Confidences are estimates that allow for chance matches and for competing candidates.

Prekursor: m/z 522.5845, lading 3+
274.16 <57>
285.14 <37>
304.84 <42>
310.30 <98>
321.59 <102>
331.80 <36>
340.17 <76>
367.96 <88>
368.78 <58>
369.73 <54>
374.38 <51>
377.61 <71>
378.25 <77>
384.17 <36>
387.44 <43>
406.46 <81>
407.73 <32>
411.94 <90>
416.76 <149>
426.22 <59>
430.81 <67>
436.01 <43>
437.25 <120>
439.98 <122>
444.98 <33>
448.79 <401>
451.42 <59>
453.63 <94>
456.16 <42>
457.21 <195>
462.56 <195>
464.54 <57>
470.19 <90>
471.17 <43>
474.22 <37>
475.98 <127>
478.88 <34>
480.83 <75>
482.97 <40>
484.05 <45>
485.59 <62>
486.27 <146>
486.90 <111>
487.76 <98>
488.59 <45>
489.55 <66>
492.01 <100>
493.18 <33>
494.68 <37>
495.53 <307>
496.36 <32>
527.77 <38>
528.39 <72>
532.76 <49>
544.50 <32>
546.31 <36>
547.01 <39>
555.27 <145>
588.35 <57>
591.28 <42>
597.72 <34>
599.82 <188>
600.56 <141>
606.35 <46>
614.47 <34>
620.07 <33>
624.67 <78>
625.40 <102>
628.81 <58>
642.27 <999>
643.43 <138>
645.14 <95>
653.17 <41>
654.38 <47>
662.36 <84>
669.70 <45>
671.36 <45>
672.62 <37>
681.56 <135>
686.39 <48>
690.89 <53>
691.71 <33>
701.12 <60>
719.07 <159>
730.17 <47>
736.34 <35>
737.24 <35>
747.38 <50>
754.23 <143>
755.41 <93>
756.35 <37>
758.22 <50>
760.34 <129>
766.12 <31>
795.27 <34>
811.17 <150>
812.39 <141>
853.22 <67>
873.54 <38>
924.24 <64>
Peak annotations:
457.21 y3 +FYK
642.27 y5 +NA
321.59 y5++
599.82 y10++
681.56 y11++ +Y
367.96 b2 +[+57.0215]-M[+15.9949]Y
754.23 b5 +KEE
811.17 b6 +G
555.27 b9++ +LNA
448.79 y11-H2O+++
453.63 b7-H2O++
406.46 b6++ or y7++
643.43 y5 M+1
Best candidate: [+57.0215]-M[+15.9949]YKEEGLNAFYK
Confidence: 85%
Modifications: carbamidomethylation on the N-terminus and oxidation on M1 | Formula: C71H104N16O22S | Theoretical neutral mass: 1564.7232 Da | Precursor error: +5.4 ppm | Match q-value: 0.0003 | Source protein: Solute carrier family 25 member 3 (Slc25a3, Q8VEM8) | Organism: Mus musculus | Order not shown by the fragments: K3-E5, N8-A9, F10-K12

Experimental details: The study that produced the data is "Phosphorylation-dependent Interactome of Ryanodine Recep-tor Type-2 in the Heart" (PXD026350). The sample was taken from Mus musculus. Conditions of this sample: material: heart ventricle lysate. Proteins were proteolysed with trypsin. Peptides were fragmented with CID and the spectra were recorded on LTQ Orbitrap Discovery. Fragment tolerance: 0.5 m/z.